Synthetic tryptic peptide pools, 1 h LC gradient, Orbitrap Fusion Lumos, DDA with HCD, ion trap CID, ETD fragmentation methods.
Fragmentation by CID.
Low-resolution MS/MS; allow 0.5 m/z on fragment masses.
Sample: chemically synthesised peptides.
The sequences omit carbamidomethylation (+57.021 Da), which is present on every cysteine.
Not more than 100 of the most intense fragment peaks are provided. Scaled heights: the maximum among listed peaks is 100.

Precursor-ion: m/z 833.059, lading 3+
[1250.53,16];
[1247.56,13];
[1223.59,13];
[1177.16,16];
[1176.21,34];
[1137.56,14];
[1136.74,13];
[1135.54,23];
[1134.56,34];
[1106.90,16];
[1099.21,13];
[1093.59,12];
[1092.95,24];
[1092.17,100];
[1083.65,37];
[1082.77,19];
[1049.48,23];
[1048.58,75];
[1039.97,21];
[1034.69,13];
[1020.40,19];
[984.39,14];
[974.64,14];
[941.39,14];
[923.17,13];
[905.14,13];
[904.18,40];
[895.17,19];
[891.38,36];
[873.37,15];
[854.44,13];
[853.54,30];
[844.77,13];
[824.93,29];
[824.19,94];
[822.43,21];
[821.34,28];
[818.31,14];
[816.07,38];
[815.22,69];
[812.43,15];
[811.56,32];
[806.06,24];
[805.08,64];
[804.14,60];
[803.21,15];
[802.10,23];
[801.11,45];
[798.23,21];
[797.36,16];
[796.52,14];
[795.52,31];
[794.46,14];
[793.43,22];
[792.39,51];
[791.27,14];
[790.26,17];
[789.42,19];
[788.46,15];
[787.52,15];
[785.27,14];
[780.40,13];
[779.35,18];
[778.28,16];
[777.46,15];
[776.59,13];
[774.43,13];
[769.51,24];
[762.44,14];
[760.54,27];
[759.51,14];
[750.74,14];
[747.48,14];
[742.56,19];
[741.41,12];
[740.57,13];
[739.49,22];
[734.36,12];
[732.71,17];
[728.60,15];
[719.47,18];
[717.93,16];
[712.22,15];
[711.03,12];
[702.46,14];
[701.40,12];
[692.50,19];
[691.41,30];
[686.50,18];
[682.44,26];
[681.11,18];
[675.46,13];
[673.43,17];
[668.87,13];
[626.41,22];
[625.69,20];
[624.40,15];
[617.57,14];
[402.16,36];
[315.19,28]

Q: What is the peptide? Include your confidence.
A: DWTEHANSPVIINEVTCESPAK (high, 99%)

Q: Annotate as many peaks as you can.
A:
| m/z | ion |
|---|---|
| 315.19 | y3 |
| 402.16 | y4 |
| 691.41 | y6 |
| 792.39 | y7 |
| 891.38 | y8 |
| 1134.56 | y10 |
| 1247.56 | y11 |
| 624.40 | y11++ |
| 681.11 | y12++ |
| 941.39 | b8 |
| 1137.56 | b10 |
| 1250.53 | b11 |
| 682.44 | b12++ |
| 739.49 | b13++ |
| 804.14 | b14++ |
| 853.54 | b15++ |
| 904.18 | b16++ |
| 1092.17 | b19++ |
| 1176.21 | b21++ |
| 873.37 | y8-H2O |
| 1020.40 | y9 or b9-H2O |
| 793.43 | y7 isotope |
| 1135.54 | y10 isotope |

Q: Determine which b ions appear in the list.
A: b8, b10, b11, b12, b13, b14, b15, b16, b19 and b21.